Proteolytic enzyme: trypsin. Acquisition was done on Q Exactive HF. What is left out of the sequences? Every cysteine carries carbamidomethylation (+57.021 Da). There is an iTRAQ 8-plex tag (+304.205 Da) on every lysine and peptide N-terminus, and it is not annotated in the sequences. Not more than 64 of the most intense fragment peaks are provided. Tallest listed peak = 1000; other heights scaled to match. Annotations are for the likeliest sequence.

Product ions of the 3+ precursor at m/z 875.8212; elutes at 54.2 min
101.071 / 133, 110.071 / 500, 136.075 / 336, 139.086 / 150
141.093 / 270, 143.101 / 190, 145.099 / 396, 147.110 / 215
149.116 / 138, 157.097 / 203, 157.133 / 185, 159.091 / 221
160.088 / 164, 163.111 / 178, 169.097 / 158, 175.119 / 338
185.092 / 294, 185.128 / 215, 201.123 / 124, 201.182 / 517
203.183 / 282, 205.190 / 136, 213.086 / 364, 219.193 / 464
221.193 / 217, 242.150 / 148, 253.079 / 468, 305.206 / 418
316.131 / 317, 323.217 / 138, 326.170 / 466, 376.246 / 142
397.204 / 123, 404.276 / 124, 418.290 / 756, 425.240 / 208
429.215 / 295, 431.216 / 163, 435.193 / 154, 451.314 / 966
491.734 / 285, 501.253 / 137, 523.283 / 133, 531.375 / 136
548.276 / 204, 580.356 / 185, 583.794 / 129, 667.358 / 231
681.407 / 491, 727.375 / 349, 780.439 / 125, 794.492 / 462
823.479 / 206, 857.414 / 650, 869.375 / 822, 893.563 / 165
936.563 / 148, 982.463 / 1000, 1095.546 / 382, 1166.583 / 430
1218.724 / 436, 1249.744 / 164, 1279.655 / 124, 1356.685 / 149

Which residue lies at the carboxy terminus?
Lysine, symbol K.

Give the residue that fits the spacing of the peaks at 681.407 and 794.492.
Gap 113.085: leucine or isoleucine (L/I), residue mass 113.084.

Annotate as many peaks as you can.
y1 451.314
y2 580.356
y3 681.407
y4 794.492
y5 893.563
y8 1218.724
b2 523.283
b5 869.375
b6 982.463
b7 1095.546
b8 1166.583
b9 1279.655
internal PDL 326.170
internal PDLV 425.240
immonium Q 101.071

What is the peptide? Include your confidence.
SMCADLIALQPDLVITEK
Estimated confidence: confident, 99%
Other possibilities: n/a

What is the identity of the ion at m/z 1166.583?
The peak at m/z 1166.583 comes from b8, that is, the first 8 residues (SMCADLIA), charge 1+.